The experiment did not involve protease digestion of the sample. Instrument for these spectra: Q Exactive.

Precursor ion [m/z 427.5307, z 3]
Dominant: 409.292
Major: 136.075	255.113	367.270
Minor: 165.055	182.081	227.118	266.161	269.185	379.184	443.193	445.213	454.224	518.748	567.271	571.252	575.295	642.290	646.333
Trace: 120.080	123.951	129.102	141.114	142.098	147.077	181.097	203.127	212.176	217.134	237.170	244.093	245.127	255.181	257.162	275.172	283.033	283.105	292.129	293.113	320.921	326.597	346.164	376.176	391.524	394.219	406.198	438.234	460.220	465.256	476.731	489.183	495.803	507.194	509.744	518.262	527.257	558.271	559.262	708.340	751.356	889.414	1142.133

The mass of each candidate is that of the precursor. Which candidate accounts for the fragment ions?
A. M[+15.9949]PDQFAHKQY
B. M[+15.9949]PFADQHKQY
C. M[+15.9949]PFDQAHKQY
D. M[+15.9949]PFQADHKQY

Chosen: C (M[+15.9949]PFDQAHKQY). Matching the b and y ions to the spectrum gives 6 for A, 7 for B, 9 for C and 7 for D.

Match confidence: 99%
Annotation:
immonium Y	136.075
y1	182.081
y4	575.295
y7²⁺	445.213
y8²⁺	518.748
b6-CH4SO	642.290
b5-CH4SO	571.252
y9²⁺	567.271
y6-NH3²⁺	379.184
b4-CH4SO	443.193
y5	646.333
y8-H2O²⁺	509.744
y7	889.414
y3	438.234
parent-CH4SO³⁺	406.198
immonium F	120.080
y2-NH3	293.113
b4-H2O	489.183
y4-NH3	558.271
y2-H2O	292.129
internal QAHK	465.256
b2-CH4SO	181.097
y8³⁺	346.164
b4	507.194
internal HKQ	394.219